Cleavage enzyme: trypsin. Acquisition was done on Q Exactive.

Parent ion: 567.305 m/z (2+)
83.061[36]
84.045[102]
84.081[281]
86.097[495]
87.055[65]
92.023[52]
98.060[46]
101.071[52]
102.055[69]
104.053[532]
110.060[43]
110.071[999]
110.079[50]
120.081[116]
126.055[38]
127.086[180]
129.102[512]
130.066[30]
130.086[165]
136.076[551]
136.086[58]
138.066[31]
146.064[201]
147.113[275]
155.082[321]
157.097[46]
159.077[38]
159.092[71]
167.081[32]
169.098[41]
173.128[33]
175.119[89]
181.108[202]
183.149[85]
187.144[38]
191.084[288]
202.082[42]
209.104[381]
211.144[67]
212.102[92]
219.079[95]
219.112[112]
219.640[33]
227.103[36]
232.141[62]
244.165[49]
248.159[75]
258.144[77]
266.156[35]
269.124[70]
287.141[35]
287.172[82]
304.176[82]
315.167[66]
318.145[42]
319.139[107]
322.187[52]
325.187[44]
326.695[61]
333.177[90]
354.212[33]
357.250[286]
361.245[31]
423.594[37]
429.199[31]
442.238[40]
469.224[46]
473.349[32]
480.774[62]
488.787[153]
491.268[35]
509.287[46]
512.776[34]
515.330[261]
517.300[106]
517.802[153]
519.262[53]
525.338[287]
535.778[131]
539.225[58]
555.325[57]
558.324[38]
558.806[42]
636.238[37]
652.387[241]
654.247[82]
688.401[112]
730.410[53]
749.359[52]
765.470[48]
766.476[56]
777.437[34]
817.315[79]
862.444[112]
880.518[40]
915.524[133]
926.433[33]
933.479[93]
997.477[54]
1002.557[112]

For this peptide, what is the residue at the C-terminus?
Lysine, written K.

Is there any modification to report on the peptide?
No, nothing to report.

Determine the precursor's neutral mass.
Applying (m/z − 1.00728) × 2 yields 1132.595 Da.

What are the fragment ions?
Imm-K-NH3 (84.08), Imm-L/I (86.10), Imm-M (104.05), y_1-H2O (129.10), y_1-NH3 (130.09), Imm-Y (136.08), y_1 (147.11), a_2 (191.08), SGG internal (202.08), b_2 (219.08), SGGL internal (315.17), y_3 (357.25), y_5 (525.34), y_6 (688.40), y_9 (915.52), y_10 (1002.56)

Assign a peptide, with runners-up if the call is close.
MSGGLYPAPLK
Posterior probability: 99%
Alternatives: none found

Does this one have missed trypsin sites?
Missed cleavages: none.

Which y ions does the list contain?
y1, y3, y5, y6, y9 and y10.

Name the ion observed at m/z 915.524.
It is y_9 at m/z 915.524: the last 9 residues (GGLYPAPLK), charge 1+.

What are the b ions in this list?
b2.